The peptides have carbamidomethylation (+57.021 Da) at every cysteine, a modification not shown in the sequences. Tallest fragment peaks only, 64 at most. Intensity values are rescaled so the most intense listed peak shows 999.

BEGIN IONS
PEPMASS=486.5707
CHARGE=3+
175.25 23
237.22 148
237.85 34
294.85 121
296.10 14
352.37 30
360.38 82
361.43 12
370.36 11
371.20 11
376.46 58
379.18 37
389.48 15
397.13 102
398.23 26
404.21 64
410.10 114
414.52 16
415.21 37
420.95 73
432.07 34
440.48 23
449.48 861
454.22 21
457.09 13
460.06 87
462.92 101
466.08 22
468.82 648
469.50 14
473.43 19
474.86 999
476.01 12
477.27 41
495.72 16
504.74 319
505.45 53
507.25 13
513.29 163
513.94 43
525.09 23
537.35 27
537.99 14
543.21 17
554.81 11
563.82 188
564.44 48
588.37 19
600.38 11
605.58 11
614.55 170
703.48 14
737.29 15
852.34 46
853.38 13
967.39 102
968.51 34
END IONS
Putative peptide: ETTTQGHDDLGKR
Estimated probability: 99%
Lower-ranked matches: n/a
PTMs: none
Calculated monoisotopic mass: 1456.6906 Da
Mass error: -0.2 ppm
Matched intensity: 49%
Cleavages seen: 10 of 12
Peak labels: 175.25 (y1), 360.38 (y3), 237.22 (y4^2), 294.85 (y5^2), 352.37 (y6^2), 420.95 (y7^2), 449.48 (y8^2), 513.29 (y9^2), 563.82 (y10^2), 376.46 (y10^3), 614.55 (y11^2), 410.10 (y11^3), 415.21 (b4-18), 852.34 (b8-18), 967.39 (b9-18), 504.74 (y9-18^2 or y9-17^2), 361.43 (y3 iso1), 853.38 (b8-18 iso1), 968.51 (b9-18 iso1)

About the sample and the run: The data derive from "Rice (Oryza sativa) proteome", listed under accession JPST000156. The sample is from Oryza sativa. Sample details: material: undifferentiated cultured cells; extract: tryptic digest. Proteins were proteolysed with trypsin. The experiment used LTQ Orbitrap as its mass spectrometer. Fragments were measured at unit resolution, so match them within 0.5 m/z.